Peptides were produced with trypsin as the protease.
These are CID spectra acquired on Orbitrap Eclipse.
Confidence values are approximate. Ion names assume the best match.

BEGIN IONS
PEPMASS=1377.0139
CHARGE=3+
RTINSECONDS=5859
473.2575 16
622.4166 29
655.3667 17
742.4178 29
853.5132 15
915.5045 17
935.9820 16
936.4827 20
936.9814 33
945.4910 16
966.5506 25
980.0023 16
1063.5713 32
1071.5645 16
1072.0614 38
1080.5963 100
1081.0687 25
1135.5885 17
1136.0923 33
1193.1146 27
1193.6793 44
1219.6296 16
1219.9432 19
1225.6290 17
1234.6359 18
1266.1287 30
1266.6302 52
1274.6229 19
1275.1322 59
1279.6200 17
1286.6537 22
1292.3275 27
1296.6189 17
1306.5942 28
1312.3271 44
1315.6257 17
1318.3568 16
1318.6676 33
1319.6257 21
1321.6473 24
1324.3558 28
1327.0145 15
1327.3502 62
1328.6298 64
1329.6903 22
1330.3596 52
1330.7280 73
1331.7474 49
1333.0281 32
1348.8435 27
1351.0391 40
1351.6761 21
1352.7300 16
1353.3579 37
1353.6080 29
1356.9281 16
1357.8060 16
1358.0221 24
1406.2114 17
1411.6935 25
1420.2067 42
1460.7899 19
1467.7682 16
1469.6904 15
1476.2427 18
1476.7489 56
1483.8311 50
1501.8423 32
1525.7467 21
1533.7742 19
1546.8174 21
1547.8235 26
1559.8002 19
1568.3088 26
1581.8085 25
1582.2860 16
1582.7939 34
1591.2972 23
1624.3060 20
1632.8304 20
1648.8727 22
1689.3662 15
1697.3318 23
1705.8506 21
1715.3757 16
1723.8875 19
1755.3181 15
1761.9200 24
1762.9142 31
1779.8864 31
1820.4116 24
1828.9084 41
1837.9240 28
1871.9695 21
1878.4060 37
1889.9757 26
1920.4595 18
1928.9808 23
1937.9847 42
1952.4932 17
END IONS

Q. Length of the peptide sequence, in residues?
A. Residues: 29.

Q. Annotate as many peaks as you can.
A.
473.2575,b2+
622.4166,y3+
655.3667,b4-H3PO4+
742.4178,b9-H3PO4++
935.9820,b12-H3PO4++
936.4827,y14-H2O++
936.9814,y14-NH3++
945.4910,y14++
966.5506,y6+
1063.5713,y7-NH3+
1071.5645,b15-H3PO4++
1072.0614,y17-H2O++
1080.5963,y7+
1081.0687,y17++
1135.5885,b16-H3PO4++
1136.0923,b16-H3PO4++ isotope
1193.6793,y8+
1266.1287,y20-NH3++
1266.6302,y20-NH3++ isotope
1274.6229,y20++
1286.6537,b19-H3PO4++
1330.7280,y9+
1352.7300,b7+
1476.2427,b22-H3PO4++
1476.7489,b22-H3PO4++ isotope
1483.8311,b9-H3PO4+
1546.8174,y11+
1547.8235,y11+ isotope
1581.8085,b9+
1761.9200,y13+
1762.9142,y13+ isotope
1779.8864,y27-H3PO4++
1820.4116,y27-NH3++
1828.9084,y27++
1871.9695,y14-H2O+
1889.9757,y14+

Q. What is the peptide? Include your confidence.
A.
1) (tmt)-ENIS(ph)IEK(tmt)NDEEESAIQNTSEHINNTEFVK(tmt) (fairly high, 95%)